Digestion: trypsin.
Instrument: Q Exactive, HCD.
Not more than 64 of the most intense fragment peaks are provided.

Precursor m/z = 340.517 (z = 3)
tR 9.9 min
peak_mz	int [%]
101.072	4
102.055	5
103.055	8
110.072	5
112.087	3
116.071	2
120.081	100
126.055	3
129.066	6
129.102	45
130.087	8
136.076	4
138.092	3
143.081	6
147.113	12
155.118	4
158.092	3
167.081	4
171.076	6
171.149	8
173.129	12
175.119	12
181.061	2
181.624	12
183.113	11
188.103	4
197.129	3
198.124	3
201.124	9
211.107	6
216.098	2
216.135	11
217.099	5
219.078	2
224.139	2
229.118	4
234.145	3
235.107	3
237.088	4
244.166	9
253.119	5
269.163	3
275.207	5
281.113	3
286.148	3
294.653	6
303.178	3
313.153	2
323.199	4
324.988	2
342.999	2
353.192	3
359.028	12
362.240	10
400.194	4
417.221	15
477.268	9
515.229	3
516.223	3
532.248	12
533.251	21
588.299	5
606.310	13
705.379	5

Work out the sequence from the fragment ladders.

The neutral mass of the precursor (m/z 340.517, 3+) is 1018.529 Da.

Series: y; read from: C-terminus; start: water plus a proton (19.018):
y1 147.113: +128.095 = K
y2 275.207: +128.094 = K
y3 362.240: +87.033 = S
y4 477.268: +115.028 = D
y5 606.310: +129.042 = E
y6 705.379: +99.069 = V
Beyond the last y ion, up to the whole peptide (MH+): 314.16 = possibly K + W, or Q + W (order not shown)

Putting the steps together: [gap 314.16]VEDSKK. This is not a full sequence.

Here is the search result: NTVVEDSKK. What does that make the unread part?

The gap of 314.16 is NTV, calculated 314.159.
Total: 1018.529 Da calculated, 1018.529 Da from the precursor.

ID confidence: firm
Interpreted peaks: 102.055 (imm(E)) | 129.102 (y1-H2O) | 130.087 (y1-NH3) | 147.113 (y1) | 181.624 (y3^2) | 188.103 (a2) | 216.098 (b2) | 275.207 (y2) | 294.653 (y5-H2O^2) | 353.192 (y6^2) | 362.240 (y3) | 477.268 (y4) | 588.299 (y5-H2O) | 606.310 (y5) | 705.379 (y6)